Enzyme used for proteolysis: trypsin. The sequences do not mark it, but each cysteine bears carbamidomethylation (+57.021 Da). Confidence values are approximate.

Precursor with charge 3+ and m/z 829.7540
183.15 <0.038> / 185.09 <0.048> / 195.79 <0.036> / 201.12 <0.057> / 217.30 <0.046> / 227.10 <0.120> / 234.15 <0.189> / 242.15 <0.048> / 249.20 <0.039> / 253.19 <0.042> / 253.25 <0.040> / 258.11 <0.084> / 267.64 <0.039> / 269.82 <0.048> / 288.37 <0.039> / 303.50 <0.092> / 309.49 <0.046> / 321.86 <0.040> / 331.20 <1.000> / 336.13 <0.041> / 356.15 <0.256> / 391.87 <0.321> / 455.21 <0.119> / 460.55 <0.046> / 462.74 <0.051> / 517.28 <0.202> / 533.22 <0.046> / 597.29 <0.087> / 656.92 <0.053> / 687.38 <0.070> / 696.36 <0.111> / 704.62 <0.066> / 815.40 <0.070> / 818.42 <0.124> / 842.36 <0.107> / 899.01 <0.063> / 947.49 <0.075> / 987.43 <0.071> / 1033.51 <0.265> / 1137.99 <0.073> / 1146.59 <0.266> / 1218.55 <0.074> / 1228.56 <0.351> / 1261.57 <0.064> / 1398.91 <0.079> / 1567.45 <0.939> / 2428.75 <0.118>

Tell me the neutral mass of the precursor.
2486.240 Da, where the mass equals 3 times (m/z − 1.00728).

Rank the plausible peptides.
AGLPEEVSSTQEILSQMGLWPSK
Probability correct: 99%

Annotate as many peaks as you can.
234.15 [y2]; 331.20 [y3]; 517.28 [y4]; 687.38 [y6]; 818.42 [y7]; 1033.51 [y9]; 1146.59 [y10]; 242.15 [b3]; 597.29 [b6]; 696.36 [b7]; 1228.56 [b12]; 185.09 [internal-PS]; 201.12 [internal-LS]; 227.10 [internal-PE]; 258.11 [internal-QE]; 356.15 [internal-PEE]; 455.21 [internal-PEEV]

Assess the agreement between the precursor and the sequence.
The calculated m/z is 829.7527, so the error is +1.6 ppm.